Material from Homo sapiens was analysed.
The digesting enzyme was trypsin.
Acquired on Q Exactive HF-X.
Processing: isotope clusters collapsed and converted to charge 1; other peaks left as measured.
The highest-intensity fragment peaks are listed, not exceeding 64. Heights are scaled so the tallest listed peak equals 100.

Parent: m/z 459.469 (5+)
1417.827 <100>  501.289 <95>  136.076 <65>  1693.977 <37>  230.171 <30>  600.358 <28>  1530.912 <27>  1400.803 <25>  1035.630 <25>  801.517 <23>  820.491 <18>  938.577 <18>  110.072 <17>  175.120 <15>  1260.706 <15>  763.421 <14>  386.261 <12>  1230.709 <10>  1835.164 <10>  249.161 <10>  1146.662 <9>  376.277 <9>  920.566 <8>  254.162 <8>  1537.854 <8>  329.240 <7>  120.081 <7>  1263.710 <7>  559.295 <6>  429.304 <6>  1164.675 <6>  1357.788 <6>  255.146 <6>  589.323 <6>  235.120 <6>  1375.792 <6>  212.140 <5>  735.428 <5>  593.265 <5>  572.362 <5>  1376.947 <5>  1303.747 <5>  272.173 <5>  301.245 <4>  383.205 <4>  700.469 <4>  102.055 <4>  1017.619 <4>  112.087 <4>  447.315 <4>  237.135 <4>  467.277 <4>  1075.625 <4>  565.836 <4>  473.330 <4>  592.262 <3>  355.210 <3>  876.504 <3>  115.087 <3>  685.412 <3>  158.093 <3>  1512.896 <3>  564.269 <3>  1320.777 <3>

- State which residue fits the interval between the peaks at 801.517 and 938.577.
  It works out to 137.060, which fits histidine (H) (residue mass 137.059).

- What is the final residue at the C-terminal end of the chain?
  Arginine, written R.

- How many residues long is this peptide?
  16 residues in total.

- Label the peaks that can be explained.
  y1 +R at 175.120; y2 +P at 272.173; y4 +K[+229.1629]A at 700.469; y5 +T at 801.517; y6 +H at 938.577; y7 +P at 1035.630; y8 +E at 1164.675; y9 +R at 1320.777; y10 +P at 1417.827; y11 +I at 1530.912; y12 +Y at 1693.977; b1 +[+229.1629]-V at 329.240; b2 +G at 386.261; b3 +D at 501.289; b4 +V at 600.358; b5 +Y at 763.421; b6 +I at 876.504; y1-NH3 at 158.093; y2-H2O at 254.162; y2-NH3 at 255.146; y6-H2O at 920.566; y7-H2O at 1017.619; y8-H2O at 1146.662; y9-NH3 at 1303.747; y10-NH3 at 1400.803; y11-H2O at 1512.896; a1 at 301.245; a4 at 572.362; a5 at 735.428; int. PH at 235.120; int. PRE at 383.205; int. K[+229.1629]A at 429.304; E immonium at 102.055; H immonium at 110.072; R-NH3 immonium at 112.087; Y immonium at 136.076; cleaved tag at 230.171

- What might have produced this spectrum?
  * [+229.1629]-VGDVYIPREPHTK[+229.1629]APR (99%)

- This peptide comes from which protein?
  Serine/arginine-rich splicing factor 8 (SRSF8, Q9BRL6), residues 40 to 55.

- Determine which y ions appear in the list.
  y1, y2, y4, y5, y6, y7, y8, y9, y10, y11 and y12.